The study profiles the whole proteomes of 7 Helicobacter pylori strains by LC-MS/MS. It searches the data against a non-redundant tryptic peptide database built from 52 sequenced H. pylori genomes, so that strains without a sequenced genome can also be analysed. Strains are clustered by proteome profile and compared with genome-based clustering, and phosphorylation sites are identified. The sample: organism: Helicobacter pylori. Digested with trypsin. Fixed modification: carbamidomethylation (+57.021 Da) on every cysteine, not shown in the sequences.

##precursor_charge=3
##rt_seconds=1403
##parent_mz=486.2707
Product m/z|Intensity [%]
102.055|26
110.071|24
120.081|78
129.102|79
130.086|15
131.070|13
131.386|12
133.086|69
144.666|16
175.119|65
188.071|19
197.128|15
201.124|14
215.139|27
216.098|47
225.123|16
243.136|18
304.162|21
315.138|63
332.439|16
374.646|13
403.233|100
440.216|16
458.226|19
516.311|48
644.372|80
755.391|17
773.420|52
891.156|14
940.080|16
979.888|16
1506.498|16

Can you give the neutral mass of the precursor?
The calculation (m/z − 1.00728) × 3 returns 1455.790 Da.

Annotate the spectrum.
y1 +R (175.119); y2 +E (304.162); y3 +V (403.233); y4 +I (516.311); y6 +GA (644.372); y7 +E (773.420); b2 +EL (243.136); b4 +SQ (458.226); y7-H2O (755.391); b2-H2O (225.123); b4-H2O (440.216); a1 (102.055); a2 (215.139); internal-LS (201.124); internal-SQ (216.098)

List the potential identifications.
ELSQILEGAIVER
Confidence: firm, 99%
Not ruled out: none